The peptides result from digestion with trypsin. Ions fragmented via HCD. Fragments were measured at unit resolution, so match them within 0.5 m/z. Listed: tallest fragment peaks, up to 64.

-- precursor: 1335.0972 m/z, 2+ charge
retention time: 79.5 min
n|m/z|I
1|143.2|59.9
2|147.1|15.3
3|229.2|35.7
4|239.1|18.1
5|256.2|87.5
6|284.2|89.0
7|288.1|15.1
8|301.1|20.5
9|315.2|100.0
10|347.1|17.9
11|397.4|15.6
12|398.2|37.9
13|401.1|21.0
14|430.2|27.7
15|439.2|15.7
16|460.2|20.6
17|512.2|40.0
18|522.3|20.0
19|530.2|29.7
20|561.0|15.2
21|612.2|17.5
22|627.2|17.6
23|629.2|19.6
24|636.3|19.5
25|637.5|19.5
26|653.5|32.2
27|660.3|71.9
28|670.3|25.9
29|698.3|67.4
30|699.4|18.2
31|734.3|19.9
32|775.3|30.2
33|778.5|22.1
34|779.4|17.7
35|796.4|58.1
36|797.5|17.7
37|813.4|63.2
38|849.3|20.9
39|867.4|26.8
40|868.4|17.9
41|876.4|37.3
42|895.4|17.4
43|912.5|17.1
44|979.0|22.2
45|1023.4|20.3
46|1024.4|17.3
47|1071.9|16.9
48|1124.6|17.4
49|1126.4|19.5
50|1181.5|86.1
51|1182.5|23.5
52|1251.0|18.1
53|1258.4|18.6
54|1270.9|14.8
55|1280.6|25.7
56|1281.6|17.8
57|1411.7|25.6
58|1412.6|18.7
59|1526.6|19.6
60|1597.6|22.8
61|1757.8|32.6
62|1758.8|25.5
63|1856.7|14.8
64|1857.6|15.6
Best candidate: [Carbamidomethyl]-LLNNWDVC[Carbamidomethyl]ADMVGTFTDTEDPAK, 0.70
Precursor neutral mass: 2668.180 Da
Fragment ions: 147.1 [y(1)], 315.2 [y(3)], 430.2 [y(4)], 660.3 [y(6)], 775.3 [y(7)], 876.4 [y(8)], 1023.4 [y(9)], 1124.6 [y(10)], 1181.5 [y(11)], 1280.6 [y(12)], 1411.7 [y(13)], 1526.6 [y(14)], 1597.6 [y(15)], 1757.8 [y(16)], 1856.7 [y(17)], 284.2 [b(2)], 398.2 [b(3)], 512.2 [b(4)], 698.3 [b(5)], 813.4 [b(6)], 912.5 [b(7)], 1258.4 [b(10)], 796.4 [b(6)-NH3], 895.4 [b(7)-NH3], 1126.4 [b(9)-NH3], 143.2 [a(1)], 256.2 [a(2)], 670.3 [a(5)], 699.4 [b(5) 13C], 797.5 [b(6)-NH3 13C], 1182.5 [y(11) 13C], 1281.6 [y(12) 13C], 1412.6 [y(13) 13C], 1758.8 [y(16) 13C], 1857.6 [y(17) 13C]